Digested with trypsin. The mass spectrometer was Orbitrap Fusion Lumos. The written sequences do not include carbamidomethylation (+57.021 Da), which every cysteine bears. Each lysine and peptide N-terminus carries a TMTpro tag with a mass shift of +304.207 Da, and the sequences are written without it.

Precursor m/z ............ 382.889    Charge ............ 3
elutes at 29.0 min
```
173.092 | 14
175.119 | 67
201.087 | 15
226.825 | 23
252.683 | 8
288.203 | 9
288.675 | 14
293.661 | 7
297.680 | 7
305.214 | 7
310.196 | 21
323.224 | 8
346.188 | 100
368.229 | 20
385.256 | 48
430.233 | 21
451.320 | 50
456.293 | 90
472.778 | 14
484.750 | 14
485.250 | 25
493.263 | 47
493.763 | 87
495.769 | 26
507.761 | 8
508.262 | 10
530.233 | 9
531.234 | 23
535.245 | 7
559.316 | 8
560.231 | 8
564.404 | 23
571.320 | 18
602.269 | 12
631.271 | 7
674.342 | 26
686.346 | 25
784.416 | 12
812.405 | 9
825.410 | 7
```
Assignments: 175.119 -> y1, 288.203 -> y2, 385.256 -> y3, 456.293 -> y4, 571.320 -> y5, 686.346 -> y6, 288.675 -> b2++, 346.188 -> b3++, 430.233 -> b5++, 368.229 -> y3-NH3, 559.316 -> b2-NH3, 674.342 -> b3-NH3, 305.214 -> tag ion
Putative IDs:
  RDDAPLR (confident)
PTMs: only the fixed ones; Elemental formula: C42[13C]7H84N14[15N]2O15; Monoisotopic mass: 1145.6478 Da; Share of listed intensity explained: 47%; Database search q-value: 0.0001; Residues the ladder does not order: none